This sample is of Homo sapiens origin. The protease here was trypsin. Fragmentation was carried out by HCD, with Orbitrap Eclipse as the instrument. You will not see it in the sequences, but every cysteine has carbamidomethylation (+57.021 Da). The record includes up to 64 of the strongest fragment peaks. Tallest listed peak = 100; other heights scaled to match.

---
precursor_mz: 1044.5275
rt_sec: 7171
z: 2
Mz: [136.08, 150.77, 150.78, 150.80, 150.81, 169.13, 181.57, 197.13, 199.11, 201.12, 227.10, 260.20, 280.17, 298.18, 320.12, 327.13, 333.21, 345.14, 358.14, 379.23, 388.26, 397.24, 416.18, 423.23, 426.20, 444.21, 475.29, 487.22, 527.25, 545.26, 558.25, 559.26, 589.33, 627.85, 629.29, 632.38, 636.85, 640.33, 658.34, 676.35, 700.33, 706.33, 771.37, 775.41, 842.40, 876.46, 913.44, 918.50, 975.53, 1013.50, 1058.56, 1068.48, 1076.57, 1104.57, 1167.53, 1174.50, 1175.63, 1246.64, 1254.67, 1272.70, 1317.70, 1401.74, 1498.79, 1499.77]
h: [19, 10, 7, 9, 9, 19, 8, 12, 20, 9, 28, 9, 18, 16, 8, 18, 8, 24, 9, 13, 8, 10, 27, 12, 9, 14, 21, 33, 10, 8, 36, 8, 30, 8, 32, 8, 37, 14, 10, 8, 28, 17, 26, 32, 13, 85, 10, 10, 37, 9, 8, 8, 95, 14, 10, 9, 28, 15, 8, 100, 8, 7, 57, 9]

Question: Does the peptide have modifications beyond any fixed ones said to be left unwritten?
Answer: Yes, it is modified: acetylation on the N-terminus.

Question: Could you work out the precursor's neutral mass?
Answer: Using (m/z − 1.00728) × 2, the mass is 2087.040 Da.

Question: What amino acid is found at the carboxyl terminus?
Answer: K (lysine).

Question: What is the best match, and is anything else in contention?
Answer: {"[Acetyl]-GSSAAAAAAAAAAADSAQWLSVK": 0.99}

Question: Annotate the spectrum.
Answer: 333.21 is y3, 632.38 is y5, 918.50 is y8, 1104.57 is y10, 1246.64 is y12, 345.14 is b4, 416.18 is b5, 487.22 is b6, 558.25 is b7, 629.29 is b8, 700.33 is b9, 771.37 is b10, 842.40 is b11, 913.44 is b12, 327.13 is b4-H2O

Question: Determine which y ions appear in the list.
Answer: y3, y5, y8, y10 and y12.

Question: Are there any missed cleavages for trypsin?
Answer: No missed cleavages.

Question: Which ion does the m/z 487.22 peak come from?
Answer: m/z 487.22 is due to b6, that is, the first 6 residues (GSSAAA), charge 1+.

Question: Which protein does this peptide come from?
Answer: Isoform 5 of Probable E3 ubiquitin-protein ligase HECTD4 (HECTD4, Q9Y4D8-5), residues 2 to 24.